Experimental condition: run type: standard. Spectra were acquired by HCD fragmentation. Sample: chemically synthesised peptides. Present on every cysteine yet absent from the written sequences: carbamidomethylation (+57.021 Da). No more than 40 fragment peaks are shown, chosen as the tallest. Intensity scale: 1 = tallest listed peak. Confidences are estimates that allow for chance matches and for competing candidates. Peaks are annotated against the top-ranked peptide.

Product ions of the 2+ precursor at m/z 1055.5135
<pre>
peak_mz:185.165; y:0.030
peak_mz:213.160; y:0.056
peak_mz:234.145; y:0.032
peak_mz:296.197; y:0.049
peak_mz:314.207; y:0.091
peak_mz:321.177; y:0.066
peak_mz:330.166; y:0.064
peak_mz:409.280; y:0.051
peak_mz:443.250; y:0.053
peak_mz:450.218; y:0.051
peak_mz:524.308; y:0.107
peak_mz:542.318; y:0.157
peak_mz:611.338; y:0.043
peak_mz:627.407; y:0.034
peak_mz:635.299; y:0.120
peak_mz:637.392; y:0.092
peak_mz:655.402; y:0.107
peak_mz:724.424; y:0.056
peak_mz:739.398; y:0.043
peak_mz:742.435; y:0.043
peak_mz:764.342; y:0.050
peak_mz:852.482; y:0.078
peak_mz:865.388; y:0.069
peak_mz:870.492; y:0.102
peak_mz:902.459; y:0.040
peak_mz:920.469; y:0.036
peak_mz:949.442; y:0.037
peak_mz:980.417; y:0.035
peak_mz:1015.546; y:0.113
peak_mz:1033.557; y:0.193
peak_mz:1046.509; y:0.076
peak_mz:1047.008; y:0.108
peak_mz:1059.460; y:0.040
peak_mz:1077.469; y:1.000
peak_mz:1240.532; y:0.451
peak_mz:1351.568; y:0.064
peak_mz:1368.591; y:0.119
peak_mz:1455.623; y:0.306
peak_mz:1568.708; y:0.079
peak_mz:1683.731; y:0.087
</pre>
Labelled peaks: 234.15 y2 +SK | 321.18 y3 +S | 450.22 y4 +E | 635.30 y6 +GQ | 764.34 y7 +E | 865.39 y8 +T | 980.42 y9 +D | 1077.47 y10 +P | 1240.53 y11 +Y | 1368.59 y12 +Q | 1455.62 y13 +S | 1568.71 y14 +L | 1683.73 y15 +D | 949.44 y17²⁺ +TL | 213.16 b2 +VL | 314.21 b3 +T | 542.32 b5 +LD | 655.40 b6 +L | 742.44 b7 +S | 870.49 b8 +Q | 1033.56 b9 +Y | 1059.46 y10-H2O | 1351.57 y12-NH3 | 296.20 b3-H2O | 409.28 b4-H2O | 524.31 b5-H2O | 637.39 b6-H2O | 724.42 b7-H2O | 852.48 b8-H2O | 1015.55 b9-H2O | 185.17 a2 | 627.41 a6 | 1046.51 p-H2O²⁺ | 1047.01 p-NH3²⁺ | 330.17 int(TLD) | 443.25 int(LTLD)
ID: VLTLDLSQYPDTEGQESSK (prob. 99%)
Share of listed intensity explained: 96%
Bond coverage: 15 of 18